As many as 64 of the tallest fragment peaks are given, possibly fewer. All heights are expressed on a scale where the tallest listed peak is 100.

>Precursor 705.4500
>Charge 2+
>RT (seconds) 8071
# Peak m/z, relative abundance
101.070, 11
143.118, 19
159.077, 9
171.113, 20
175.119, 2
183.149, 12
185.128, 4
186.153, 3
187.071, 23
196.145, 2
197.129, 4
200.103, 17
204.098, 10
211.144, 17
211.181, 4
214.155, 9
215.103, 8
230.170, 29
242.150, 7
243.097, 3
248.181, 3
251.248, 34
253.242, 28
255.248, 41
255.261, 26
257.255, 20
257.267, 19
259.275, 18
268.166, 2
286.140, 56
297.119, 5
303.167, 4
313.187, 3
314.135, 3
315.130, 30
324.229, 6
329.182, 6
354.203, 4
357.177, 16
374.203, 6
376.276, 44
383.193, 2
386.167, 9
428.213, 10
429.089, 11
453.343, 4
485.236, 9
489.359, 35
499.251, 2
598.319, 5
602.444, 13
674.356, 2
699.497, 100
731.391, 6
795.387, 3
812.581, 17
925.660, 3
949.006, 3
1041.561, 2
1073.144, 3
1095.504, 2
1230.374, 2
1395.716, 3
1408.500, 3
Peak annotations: 376.276 (y1), 489.359 (y2), 602.444 (y3), 699.497 (y4), 812.581 (y5), 925.660 (y6), 171.113 (b2), 286.140 (b3), 357.177 (b4), 485.236 (b5), 598.319 (b6), 143.118 (a2), 329.182 (a4), 159.077 (internal DA-CO), 183.149 (internal LP-CO), 187.071 (internal DA), 200.103 (internal AQ), 211.144 (internal LP), 214.155 (internal QI-CO), 215.103 (internal VD), 242.150 (internal QI), 313.187 (internal AQI), 315.130 (internal DAQ), 324.229 (internal ILP), 428.213 (internal DAQI), 101.070 (Q immonium), 230.170 (intact tag)
Interpretation: AVDAQILPLIK(+229.16)
Est. probability: 0.99
Mods: a TMT 6/10/11-plex tag on K11; Chemical formula: C63[13C]4H117N14[15N]O17; Error: -0.1 ppm; Intensity explained: 64%; Backbone bonds with an ion: 9 of 10; Taxon: Cyprinodon variegatus

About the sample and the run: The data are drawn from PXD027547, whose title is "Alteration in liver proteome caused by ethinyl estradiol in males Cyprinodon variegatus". The sample analysed here came from Cyprinodon variegatus. Experimental condition: run type: fraction series; material: liver; sex: male; TMT mix: 5 ethinyl estradiol 100 ng/L pools and 5 solvent control (DMSO) pools; time: 7 days exposure. Cleaved with trypsin. Instrument | LTQ Orbitrap Elite.